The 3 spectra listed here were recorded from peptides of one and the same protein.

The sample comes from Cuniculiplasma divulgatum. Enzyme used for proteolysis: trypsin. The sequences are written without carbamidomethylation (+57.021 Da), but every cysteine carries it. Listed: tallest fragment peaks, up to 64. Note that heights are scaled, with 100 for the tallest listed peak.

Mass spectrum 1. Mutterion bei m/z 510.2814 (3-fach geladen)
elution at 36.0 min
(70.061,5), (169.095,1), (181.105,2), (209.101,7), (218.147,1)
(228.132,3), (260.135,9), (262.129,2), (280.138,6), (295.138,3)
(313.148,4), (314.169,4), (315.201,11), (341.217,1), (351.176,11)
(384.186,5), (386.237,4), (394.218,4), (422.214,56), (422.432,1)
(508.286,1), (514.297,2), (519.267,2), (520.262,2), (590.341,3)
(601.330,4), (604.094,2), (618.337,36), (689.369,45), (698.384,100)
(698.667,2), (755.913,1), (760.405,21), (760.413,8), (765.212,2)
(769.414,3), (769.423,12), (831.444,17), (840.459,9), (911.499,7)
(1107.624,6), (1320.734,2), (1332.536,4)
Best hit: HAAAAPVAAAPSQAPAK, 0.99
Ion assignments:
  698.384 y7
  422.214 b5
  689.369 b8
  618.337 b7
  831.444 b10
  769.423 y8
  351.176 b4
  315.201 y3
  260.135 b6^2
  840.459 y9
  760.413 b9
  209.101 b2
  911.499 y10
  280.138 b3
  1107.624 y12
  384.186 int. APSQ
  601.330 y6
  394.218 a5
  386.237 y4
  313.148 int. PSQ
  295.138 int. PSQ-18
  590.341 a7
  262.129 b3-18
  514.297 y5
  1320.734 y15
  181.105 a2
  519.267 b6
  218.147 y2
  169.095 int. AP

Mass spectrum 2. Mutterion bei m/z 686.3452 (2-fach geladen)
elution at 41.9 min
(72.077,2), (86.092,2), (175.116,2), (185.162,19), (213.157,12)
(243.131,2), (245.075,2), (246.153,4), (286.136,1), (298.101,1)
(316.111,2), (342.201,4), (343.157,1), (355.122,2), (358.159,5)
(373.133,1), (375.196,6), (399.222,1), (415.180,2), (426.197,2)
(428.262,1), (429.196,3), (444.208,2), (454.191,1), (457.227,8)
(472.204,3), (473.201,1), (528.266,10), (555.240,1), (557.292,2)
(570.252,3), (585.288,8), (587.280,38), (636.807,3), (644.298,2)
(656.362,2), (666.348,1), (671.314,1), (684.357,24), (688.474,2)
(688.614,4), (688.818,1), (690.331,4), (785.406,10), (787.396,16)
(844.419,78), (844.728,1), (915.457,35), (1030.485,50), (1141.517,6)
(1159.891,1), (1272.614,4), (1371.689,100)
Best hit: VLEDAGVTPDEAR, 0.99
Ion assignments:
  844.419 y8
  1030.485 y10
  587.280 y5
  915.457 y9
  684.357 b7
  185.162 a2
  787.396 y7
  213.157 b2
  528.266 b5
  785.406 b8
  585.288 b6
  457.227 b4
  375.196 y3
  1141.517 y11-18
  358.159 int. LED
  1272.614 y12
  342.201 b3
  246.153 y2
  429.196 int. LEDA
  570.252 y5-17
  636.807 y12^2
  656.362 a7
  316.111 int. EDA
  245.075 int. ED
  175.116 y1
  557.292 a6
  666.348 b7-18
  298.101 int. EDA-18
  373.133 int. EDAG
  473.201 y4-17

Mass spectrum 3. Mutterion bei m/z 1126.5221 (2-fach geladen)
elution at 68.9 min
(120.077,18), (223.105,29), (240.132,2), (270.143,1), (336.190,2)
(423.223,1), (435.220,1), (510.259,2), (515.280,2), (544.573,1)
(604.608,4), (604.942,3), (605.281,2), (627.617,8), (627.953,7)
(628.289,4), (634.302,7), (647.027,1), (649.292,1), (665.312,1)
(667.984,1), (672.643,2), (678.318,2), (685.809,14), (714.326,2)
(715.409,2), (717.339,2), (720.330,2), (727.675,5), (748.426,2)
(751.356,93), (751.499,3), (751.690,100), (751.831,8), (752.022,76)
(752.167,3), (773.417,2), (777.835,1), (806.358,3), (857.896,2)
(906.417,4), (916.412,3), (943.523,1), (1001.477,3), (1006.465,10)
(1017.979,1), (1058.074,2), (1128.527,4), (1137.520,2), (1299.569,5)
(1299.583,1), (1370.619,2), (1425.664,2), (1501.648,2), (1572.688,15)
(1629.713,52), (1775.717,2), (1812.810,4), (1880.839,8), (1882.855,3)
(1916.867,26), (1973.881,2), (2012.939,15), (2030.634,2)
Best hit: KEEKPEANEEDAMAGLSSLFG, 0.99
Ion assignments:
  1629.713 b15
  223.105 y2
  1916.867 b18
  2012.939 b19-17
  1572.688 b14
  685.809 b12^2
  1006.465 b19-18^2
  1299.569 b11
  1812.810 b17-17
  906.417 b17-18^2
  806.358 b15-18^2
  1370.619 b12
  515.280 b4
  240.132 b2-18
  336.190 y3
  510.259 y5
  1501.648 b13
  777.835 b14-18^2
  423.223 y4

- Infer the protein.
  Large ribosomal subunit protein P1 (rpl12, A0A1N5SIB9).

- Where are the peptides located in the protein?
  VLEDAGVTPDEAR (25-37), HAAAAPVAAAPSQAPAK (56-72), KEEKPEANEEDAMAGLSSLFG (81-101).

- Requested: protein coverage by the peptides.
  Covered residues: 51/101 (50%).